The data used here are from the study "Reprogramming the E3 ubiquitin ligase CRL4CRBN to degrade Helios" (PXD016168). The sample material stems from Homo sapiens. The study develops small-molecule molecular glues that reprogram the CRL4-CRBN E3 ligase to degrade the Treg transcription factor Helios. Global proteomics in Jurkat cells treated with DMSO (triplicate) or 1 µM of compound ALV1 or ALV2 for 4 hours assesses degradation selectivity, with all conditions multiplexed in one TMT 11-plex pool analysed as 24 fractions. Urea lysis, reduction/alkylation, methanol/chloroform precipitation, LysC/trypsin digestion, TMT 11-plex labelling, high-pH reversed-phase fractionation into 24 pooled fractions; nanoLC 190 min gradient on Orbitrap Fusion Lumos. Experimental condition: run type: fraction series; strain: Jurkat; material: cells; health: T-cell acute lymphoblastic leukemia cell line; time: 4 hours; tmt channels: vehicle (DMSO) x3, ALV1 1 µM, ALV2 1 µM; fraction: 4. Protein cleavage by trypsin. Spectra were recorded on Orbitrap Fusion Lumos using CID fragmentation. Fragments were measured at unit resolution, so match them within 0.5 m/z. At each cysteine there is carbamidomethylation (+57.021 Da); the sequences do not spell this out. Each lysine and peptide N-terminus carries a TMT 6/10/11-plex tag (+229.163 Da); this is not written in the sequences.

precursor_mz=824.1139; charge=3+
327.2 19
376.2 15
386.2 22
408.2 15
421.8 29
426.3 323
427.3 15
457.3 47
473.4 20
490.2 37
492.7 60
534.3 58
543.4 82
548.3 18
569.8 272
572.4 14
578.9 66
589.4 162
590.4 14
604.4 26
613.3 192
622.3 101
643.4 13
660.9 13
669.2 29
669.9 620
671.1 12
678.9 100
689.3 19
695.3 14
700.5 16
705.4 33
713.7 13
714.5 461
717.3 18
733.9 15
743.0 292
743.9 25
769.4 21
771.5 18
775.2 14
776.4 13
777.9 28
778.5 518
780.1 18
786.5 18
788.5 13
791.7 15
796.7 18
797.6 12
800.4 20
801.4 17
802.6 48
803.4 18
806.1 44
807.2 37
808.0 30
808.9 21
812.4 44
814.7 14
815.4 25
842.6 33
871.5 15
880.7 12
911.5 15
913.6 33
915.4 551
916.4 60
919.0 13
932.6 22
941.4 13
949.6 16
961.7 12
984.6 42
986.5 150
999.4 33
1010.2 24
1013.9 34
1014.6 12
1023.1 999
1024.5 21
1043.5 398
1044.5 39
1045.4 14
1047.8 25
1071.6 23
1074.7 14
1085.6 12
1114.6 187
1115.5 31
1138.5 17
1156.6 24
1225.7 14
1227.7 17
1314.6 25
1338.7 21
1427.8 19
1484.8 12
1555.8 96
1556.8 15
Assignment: GTVAAAAAAATASIAGAPTQYPPGR
Confidence: very high, 99%
Mods: only the fixed ones | Calculated monoisotopic mass: 2469.3179 Da | Matched intensity: 81% | Bond coverage: 13 of 24 | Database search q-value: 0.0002 | Organism: Homo sapiens | Residues whose order the peaks leave open: G1-A8, P18-Q20, P23-R25
Peak labels: y4 at 426.3, y5 at 589.4, y8 at 915.4, y9 at 986.5, y10 at 1043.5, y11 at 1114.6, y13 at 1314.6, y17^2 at 815.4, b8 at 842.6, b9 at 913.6, b10 at 984.6, b11^2 at 543.4, b12 at 1156.6, b12^2 at 578.9, b13^2 at 622.3, b14^2 at 678.9, b15^2 at 714.5, b16^2 at 743.0, b17 at 1555.8, b17^2 at 778.5, b21^2 at 1023.1, b22^2 at 1071.6, b12-H2O^2 at 569.8, b13-H2O^2 at 613.3, b14-H2O at 1338.7, b14-H2O^2 at 669.9, b15-H2O^2 at 705.4, b17-H2O^2 at 769.4, b20-H2O^2 at 932.6, y4+i at 427.3, y5+i at 590.4, y8+i at 916.4, y10+i at 1044.5, y11+i at 1115.5, b17+i at 1556.8